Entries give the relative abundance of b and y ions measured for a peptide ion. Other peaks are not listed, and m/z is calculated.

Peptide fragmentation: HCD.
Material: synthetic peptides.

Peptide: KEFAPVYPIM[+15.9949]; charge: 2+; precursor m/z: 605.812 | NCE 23
166.053 43 y(1)
258.145 2 b(2)
279.137 6 y(2)
376.190 100 y(3)
405.213 2 b(3)
418.221 3 b(7)^2
466.747 11 b(8)^2
476.250 25 b(4)
523.289 1 b(9)^2
539.253 20 y(4)
672.372 19 b(6)
735.375 24 y(6)
806.412 2 y(7)
835.435 98 b(7)
932.488 4 b(8)
1045.572 46 b(9)

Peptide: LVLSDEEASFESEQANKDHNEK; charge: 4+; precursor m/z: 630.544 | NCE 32
147.113 5 y(1)
213.160 69 b(2)
276.155 5 y(2)
326.244 9 b(3)
390.198 14 y(3)
413.276 2 b(4)
478.233 5 y(8)^2
525.906 6 y(13)^3
527.257 30 y(4)
542.263 8 y(9)^2
606.784 9 y(10)^2
642.284 18 y(5)
650.300 71 y(11)^2
657.345 9 b(6)
714.821 63 y(12)^2
770.379 11 y(6)
786.388 15 b(7)
788.355 68 y(13)^2
831.871 100 y(14)^2
857.425 2 b(8)
867.390 72 y(15)^2
884.422 12 y(7)
931.911 34 y(16)^2
944.457 2 b(9)
955.459 16 y(8)
996.432 19 y(17)^2
1053.946 31 y(18)^2
1083.518 8 y(9)
1097.462 40 y(19)^2
1212.560 4 y(10)
1299.592 10 y(11)
1428.635 2 y(12)

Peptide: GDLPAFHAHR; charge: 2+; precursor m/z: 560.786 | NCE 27
173.056 1 b(2)
175.119 6 y(1)
286.140 5 b(3)
312.178 5 y(2)
334.175 4 y(5)^2
369.693 3 y(6)^2
383.215 7 y(3)
418.220 100 y(7)^2
454.230 2 b(5)
474.762 52 y(8)^2
520.274 12 y(4)
532.275 1 y(9)^2
601.298 1 b(6)
667.342 10 y(5)
738.379 12 y(6)
809.394 2 b(8)
835.432 35 y(7)
946.453 2 b(9)

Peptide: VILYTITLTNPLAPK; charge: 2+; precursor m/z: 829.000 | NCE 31
147.113 10 y(1)
213.160 100 b(2)
244.166 78 y(2)
315.203 21 y(3)
326.244 47 b(3)
428.287 2 y(4)
489.307 5 b(4)
525.340 41 y(5)
590.355 10 b(5)
639.382 16 y(6)
703.439 3 b(6)
740.430 37 y(7)
804.487 2 b(7)
853.514 23 y(8)
954.562 72 y(9)
1067.646 31 y(10)
1168.694 51 y(11)
1331.757 27 y(12)
1444.841 14 y(13)